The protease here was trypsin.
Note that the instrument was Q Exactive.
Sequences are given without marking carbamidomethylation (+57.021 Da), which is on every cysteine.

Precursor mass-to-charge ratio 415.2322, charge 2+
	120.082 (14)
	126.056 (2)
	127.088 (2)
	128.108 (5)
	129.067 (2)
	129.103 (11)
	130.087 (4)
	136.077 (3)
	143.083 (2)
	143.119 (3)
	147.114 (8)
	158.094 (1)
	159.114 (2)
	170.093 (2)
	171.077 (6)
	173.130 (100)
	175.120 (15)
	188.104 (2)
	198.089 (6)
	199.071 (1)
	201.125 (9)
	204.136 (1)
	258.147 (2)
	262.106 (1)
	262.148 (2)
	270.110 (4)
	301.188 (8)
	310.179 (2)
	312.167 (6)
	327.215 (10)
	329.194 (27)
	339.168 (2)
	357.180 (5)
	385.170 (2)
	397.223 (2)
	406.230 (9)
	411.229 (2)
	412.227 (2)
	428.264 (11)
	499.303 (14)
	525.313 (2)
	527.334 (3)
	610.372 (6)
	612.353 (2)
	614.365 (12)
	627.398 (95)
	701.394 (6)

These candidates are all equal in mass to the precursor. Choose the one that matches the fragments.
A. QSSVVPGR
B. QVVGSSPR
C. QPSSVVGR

Best fit: A
Series b and y, matched ions: 6 for A, 2 for B and 2 for C.

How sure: 99%
Explained peaks:
y1-NH3 158.094
y1 175.120
a2 188.104
b2-H2O 198.089
b2-NH3 199.071
y3-NH3 312.167
y3 329.194
b4-NH3 385.170
prec-H2O 2+ 406.230
y4 428.264
y5 527.334
y6 614.365
y7 701.394